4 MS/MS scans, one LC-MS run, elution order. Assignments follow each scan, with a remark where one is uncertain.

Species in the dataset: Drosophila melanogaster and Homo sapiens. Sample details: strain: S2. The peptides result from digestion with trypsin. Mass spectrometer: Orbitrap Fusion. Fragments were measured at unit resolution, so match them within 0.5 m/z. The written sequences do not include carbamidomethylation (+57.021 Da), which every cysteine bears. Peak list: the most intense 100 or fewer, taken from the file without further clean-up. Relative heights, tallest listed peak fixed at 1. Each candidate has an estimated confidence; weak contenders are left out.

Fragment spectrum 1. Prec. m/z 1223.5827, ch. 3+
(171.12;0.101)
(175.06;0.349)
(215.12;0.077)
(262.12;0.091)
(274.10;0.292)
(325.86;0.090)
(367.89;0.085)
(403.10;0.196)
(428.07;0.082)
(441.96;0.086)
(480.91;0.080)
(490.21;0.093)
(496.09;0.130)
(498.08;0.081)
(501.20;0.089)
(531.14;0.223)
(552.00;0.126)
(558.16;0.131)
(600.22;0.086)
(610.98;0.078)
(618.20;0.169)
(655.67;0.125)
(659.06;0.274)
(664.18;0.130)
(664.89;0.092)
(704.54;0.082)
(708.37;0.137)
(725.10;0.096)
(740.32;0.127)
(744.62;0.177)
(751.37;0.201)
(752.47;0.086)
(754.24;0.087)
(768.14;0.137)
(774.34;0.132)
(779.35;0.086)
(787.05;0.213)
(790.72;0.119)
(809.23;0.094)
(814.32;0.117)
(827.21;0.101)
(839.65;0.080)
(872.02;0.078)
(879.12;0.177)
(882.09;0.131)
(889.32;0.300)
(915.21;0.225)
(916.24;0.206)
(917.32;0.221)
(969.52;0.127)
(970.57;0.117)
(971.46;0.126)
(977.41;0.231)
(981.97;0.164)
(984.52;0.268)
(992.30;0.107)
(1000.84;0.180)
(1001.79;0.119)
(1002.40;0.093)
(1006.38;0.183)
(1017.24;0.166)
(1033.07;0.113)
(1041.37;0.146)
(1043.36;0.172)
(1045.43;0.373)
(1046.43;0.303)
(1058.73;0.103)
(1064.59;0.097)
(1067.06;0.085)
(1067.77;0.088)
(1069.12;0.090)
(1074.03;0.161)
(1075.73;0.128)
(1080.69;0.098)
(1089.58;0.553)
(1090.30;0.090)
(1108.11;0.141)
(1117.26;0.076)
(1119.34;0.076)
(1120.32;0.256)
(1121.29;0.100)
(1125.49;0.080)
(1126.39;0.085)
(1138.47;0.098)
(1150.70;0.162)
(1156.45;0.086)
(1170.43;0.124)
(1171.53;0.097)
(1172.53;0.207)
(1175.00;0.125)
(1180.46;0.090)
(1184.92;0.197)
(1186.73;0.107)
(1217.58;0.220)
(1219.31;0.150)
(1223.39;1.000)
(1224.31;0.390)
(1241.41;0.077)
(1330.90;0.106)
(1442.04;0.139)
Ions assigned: 175.06 y1 +R, 274.10 y2 +V, 403.10 y3 +E, 531.14 y4 +Q, 659.06 y5 +Q, 787.05 y6 +Q, 915.21 y7 +Q, 1043.36 y8 +Q, 1089.58 y27+++, 618.20 b6, 774.34 b7 +R, 889.32 b8 +D, 1017.24 b9 +Q, 1000.84 b18++, 1064.59 b19++ +Q, 1184.92 b21++ +QL, 600.22 b6-H2O
Rank 1: GKESTDRDQPSEGIQDQQQQLQQQQQQQEVR via the M+1 peak
Confidence: strong
Competing matches: none close
Backbone bonds with an ion: 16 of 30 | Order not shown by the fragments: G1-S4, T5-D6, P10-Q18, Q20-L21

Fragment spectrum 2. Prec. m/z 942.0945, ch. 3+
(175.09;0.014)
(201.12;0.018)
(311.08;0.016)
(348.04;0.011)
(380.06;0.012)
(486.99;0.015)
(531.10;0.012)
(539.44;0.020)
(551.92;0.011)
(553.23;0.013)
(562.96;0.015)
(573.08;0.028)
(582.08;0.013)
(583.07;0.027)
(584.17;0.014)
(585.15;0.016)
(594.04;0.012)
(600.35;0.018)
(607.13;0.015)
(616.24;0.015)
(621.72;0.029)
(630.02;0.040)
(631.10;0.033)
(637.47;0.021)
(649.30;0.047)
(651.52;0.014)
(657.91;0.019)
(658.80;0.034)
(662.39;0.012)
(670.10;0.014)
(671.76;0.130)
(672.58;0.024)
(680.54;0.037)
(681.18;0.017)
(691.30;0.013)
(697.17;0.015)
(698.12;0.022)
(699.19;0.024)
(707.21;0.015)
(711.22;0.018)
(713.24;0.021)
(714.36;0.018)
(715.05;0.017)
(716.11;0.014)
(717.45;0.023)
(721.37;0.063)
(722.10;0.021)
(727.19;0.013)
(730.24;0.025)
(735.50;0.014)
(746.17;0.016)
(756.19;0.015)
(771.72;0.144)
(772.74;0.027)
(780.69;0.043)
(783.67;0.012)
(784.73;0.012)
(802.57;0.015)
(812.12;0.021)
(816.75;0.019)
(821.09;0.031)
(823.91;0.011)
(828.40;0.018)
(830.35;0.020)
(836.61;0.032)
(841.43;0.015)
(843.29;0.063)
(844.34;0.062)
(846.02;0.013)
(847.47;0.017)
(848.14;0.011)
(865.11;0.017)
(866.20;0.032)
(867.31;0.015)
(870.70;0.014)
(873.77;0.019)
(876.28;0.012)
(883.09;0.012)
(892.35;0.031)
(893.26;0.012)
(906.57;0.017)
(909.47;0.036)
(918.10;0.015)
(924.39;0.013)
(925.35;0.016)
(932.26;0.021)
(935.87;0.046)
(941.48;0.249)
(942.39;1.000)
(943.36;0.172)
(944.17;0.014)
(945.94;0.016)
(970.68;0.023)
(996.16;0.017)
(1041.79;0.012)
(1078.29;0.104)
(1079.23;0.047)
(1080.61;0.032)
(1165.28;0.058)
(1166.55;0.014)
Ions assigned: 722.10 y7, 866.20 y9 +GS, 1078.29 y11 +PD, 1165.28 y12 +S, 697.17 b6, 812.12 b7 +N[+0.9840], 730.24 b13++, 780.69 b14++ +T, 830.35 b15++ +V, 873.77 b16++ +S, 848.14 y9-H2O, 721.37 b13-H2O++, 771.72 b14-H2O++, 935.87 precursor-H2O+++, 867.31 y9 isotope, 1079.23 y11 isotope
Rank 1: NNHHGHN[+0.9840]GYLNTVTVSPDGSLCTSGGK
Confidence: very weak
Competing matches: NN[+0.9840]HHGHNGYLNTVTVSPDGSLCTSGGK - very weak; N[+0.9840]NHHGHNGYLNTVTVSPDGSLCTSGGK - very weak

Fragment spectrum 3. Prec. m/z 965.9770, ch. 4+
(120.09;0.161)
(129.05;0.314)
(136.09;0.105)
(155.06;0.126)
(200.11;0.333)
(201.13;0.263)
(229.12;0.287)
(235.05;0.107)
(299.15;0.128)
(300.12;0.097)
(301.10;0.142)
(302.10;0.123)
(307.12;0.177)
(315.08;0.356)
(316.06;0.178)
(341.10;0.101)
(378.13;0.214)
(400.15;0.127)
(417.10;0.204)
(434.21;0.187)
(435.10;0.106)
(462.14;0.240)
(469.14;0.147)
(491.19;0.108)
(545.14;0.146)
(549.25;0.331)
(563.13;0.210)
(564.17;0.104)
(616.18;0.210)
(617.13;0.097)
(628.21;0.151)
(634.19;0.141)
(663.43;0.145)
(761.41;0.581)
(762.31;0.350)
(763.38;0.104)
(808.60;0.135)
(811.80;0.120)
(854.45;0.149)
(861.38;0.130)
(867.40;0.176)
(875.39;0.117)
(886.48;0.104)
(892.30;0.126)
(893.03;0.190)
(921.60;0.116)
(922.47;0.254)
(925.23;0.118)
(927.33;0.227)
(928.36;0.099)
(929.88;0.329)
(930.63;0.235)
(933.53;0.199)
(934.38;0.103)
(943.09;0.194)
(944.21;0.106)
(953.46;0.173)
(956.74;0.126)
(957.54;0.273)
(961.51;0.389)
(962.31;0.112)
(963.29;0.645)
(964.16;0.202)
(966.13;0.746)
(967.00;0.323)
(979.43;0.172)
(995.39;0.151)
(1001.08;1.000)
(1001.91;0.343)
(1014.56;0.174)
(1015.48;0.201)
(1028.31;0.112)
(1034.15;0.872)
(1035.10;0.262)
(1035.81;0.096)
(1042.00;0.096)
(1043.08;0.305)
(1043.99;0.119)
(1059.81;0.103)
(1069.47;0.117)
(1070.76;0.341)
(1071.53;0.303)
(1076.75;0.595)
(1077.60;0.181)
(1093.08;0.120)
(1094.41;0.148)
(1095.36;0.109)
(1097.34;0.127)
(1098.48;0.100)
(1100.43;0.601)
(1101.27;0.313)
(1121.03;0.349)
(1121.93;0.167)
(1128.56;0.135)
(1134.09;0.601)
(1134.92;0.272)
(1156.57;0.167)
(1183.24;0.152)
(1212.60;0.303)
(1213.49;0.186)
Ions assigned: 307.12 y2 +CK, 378.13 y3 +A, 491.19 y4 +I, 628.21 y5 +H, 1097.34 y9, 549.25 y9++, 663.43 y11++ +LD, 761.41 y13++ +PV, 979.43 y17++, 963.29 y26+++, 1034.15 y28+++ +VI, 1076.75 y29+++ +Q, 1100.43 y30+++ +A, 1134.09 y31+++ +T, 129.05 b2 +GA, 200.11 b3 +A, 315.08 b4 +D, 462.14 b5 +F, 634.19 b7 +TA, 861.38 b9 +QV, 434.21 a5, 1001.08 y27+++ or b20-H2O++, 1212.60 y10 or y22++, 961.51 precursor-H2O++++, 120.09 imm F, 136.09 imm Y, 1098.48 y9 isotope
Rank 1: GAADFTAQVIVLNHPGQIAN[+0.9840]GYTPVLDCHTAHIACK
Confidence: strong
Competing matches: GAADFTAQVIVLN[+0.9840]HPGQIANGYTPVLDCHTAHIACK - very weak
Precursor mass error: +0.4 ppm | Backbone bonds with an ion: 17 of 35 | Order not shown by the fragments: G1-A2, V11-A19, N20-T23, P24-V25, L26-D27, C28-A31, C35-K36

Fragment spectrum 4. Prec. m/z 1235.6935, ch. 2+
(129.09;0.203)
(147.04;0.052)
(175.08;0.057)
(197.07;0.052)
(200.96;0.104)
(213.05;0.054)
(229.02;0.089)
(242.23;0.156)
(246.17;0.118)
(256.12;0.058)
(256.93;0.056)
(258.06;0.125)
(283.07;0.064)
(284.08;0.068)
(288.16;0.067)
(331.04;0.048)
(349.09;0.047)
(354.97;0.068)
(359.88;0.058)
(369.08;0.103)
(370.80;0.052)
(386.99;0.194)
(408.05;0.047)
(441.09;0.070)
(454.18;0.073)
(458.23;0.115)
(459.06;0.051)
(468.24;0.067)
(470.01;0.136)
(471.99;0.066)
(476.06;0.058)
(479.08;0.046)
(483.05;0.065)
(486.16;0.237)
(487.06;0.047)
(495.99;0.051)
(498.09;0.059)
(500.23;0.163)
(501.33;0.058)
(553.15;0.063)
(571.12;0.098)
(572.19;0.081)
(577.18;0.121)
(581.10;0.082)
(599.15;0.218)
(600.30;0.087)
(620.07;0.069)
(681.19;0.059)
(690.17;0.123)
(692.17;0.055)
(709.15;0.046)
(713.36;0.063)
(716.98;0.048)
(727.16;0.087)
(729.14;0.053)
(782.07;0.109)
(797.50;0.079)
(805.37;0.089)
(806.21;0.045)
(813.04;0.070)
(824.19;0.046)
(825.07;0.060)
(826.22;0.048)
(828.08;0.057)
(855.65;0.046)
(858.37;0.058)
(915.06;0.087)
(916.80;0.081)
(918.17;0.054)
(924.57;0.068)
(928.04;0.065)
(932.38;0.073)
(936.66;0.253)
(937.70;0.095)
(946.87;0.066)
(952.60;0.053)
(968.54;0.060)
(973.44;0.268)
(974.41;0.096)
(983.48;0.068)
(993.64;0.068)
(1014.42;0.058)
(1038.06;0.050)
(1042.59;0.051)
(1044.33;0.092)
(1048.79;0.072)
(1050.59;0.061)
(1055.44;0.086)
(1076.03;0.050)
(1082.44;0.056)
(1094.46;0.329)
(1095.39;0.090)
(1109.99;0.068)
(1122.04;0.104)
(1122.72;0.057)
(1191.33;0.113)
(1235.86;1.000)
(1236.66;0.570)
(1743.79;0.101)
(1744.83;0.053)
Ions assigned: 147.04 y1 +K, 246.17 y2 +V, 476.06 y4 +TE, 577.18 y5 +T, 690.17 y6 +I, 805.37 y7 +N[+0.9840], 973.44 y9 +PA, 1044.33 y10 +A, 1191.33 y11 +F, 1743.79 y17, 936.66 y18++ +K, 1042.59 y20++ +VL, 1122.04 y22++ +TG, 229.02 b2 +VE, 386.99 b4 +TG, 486.16 b5 +V, 599.15 b6 +L, 727.16 b7 +K, 824.19 b8 +P, 129.09 y1-H2O, 858.37 y8-H2O, 369.08 b4-H2O, 468.24 b5-H2O, 581.10 b6-H2O, 709.15 b7-H2O, 200.96 a2, 571.12 a6, 458.23 a5 or y4-H2O, 487.06 b5 isotope, 600.30 b6 isotope, 974.41 y9 isotope, 1744.83 y17 isotope
Rank 1: VETGVLKPGTVVVFAPAN[+0.9840]ITTEVK
Confidence: very strong
Competing matches: none close
Precursor mass error: -0.2 ppm | Backbone bonds with an ion: 15 of 23 | Order not shown by the fragments: V1-E2, T3-G4, G9-V13, P16-A17, T21-E22